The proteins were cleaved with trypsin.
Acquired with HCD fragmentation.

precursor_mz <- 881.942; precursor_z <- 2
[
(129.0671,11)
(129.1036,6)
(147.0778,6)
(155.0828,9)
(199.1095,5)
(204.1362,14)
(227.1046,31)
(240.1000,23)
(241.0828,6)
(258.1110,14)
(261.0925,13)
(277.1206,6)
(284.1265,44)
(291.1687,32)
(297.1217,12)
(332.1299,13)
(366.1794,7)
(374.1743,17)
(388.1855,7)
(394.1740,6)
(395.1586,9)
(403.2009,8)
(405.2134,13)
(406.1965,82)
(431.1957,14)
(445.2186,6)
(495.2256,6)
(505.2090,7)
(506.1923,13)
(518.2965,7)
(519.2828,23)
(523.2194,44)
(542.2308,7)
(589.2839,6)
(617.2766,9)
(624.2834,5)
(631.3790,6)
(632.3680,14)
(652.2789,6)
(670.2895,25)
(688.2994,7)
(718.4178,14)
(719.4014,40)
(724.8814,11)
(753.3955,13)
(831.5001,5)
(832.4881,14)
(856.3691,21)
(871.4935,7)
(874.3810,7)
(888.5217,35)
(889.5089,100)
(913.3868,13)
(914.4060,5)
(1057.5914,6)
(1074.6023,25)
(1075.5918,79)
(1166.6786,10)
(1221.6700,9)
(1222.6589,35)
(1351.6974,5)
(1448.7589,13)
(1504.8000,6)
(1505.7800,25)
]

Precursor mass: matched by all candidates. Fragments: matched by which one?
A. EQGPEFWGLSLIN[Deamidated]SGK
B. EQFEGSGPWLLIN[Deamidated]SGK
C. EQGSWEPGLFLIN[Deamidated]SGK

Select A (EQGPEFWGLSLIN[Deamidated]SGK). Matching b and y ions: 18 for A, 8 for B and 10 for C.

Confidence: 99%
Marked peaks:
mz,ion
129.1036,y1-H2O
155.0828,GP internal
199.1095,PE-CO internal
204.1362,y2
227.1046,PE internal
240.1000,b2-H2O
241.0828,b2-NH3
258.1110,b2
277.1206,EF internal
284.1265,GPE internal
291.1687,y3
297.1217,b3-H2O
374.1743,PEF internal
388.1855,y4-H2O
394.1740,b4-H2O
395.1586,b4-NH3
406.1965,y4
431.1957,GPEF internal
519.2828,y5
523.2194,b5-H2O
617.2766,PEFWG internal
632.3680,y6
670.2895,b6-H2O
688.2994,b6
719.4014,y7
724.8814,y13++
753.3955,y14++
832.4881,y8
856.3691,b7-H2O
871.4935,y9-H2O
874.3810,b7
889.5089,y9
913.3868,b8-H2O
1075.5918,y10
1222.6589,y11
1351.6974,y12
1448.7589,y13
1505.7800,y14